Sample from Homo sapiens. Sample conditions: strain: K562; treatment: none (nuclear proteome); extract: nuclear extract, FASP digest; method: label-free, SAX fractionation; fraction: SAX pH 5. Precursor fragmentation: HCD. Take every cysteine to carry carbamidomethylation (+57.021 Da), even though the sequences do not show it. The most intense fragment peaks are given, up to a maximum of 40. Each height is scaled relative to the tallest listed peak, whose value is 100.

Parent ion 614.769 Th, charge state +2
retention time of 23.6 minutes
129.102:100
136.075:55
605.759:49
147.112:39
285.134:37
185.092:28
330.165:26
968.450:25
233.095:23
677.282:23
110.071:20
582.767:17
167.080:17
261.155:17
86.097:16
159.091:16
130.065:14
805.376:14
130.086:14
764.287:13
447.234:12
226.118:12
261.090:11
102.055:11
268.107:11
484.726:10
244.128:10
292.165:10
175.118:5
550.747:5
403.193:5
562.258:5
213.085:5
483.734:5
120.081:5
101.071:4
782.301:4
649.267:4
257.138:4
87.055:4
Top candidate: EMYKDDWNK, almost certain
Elemental formula: C54H77N13O18S; Share of listed intensity explained: 67%; Cleavages seen: 7 of 8; Measured neutral mass: 1227.523 Da; Order taken from the database: E1-M2
Peak assignments:
* 87.06 = imm N
* 102.06 = a1+
* 129.10 = y1-H2O+
* 130.09 = y1-NH3+
* 136.08 = imm Y
* 147.11 = y1+
* 159.09 = imm W
* 233.10 = a2+
* 244.13 = y2-NH3+
* 261.09 = b2+
* 261.16 = y2+
* 292.17 = internal YK
* 403.19 = y6++
* 447.23 = y3+
* 484.73 = y7++
* 562.26 = y4+
* 605.76 = prec-H2O++
* 649.27 = b5-H2O+
* 677.28 = y5+
* 764.29 = b6-H2O+
* 782.30 = b6+
* 805.38 = y6+
* 968.45 = y7+